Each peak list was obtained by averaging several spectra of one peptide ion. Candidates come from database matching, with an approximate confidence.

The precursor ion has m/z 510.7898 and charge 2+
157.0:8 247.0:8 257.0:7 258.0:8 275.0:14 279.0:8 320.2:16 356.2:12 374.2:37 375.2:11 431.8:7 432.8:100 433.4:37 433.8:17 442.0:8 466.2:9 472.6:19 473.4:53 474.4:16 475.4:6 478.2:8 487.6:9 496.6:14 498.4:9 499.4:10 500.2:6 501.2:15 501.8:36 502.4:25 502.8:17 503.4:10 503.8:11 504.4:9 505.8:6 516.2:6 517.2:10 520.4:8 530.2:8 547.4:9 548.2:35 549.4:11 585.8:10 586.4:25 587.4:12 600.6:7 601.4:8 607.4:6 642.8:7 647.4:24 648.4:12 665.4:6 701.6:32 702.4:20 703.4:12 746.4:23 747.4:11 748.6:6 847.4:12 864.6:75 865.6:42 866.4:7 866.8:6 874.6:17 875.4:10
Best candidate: GVYDIVVQK - 99%
Elemental formula: C47H77N11O14
Monoisotopic mass: 1019.5651 Da
Bonds covered: 7 of 8
Residues whose order the peaks leave open: G1-V2
Fragment matches:
ion	m/z
y3	374.2
y4	473.4
y5	586.4
y6	701.6
y7	864.6
y7^2	432.8
b2	157.0
b3	320.2
b5	548.2
b6	647.4
b7	746.4
b8	874.6
y3-H2O	356.2
b5-H2O	530.2
a5	520.4
p-H2O^2	501.8
y3 13C	375.2
y4 13C	474.4
y5 13C	587.4
b6 13C	648.4
b7 13C	747.4
y7 13C	865.6
b8 13C	875.4

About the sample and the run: The sample was taken from Danio rerio. Fragmentation mode: CID. The fragment scans are low resolution (about ±0.5 m/z).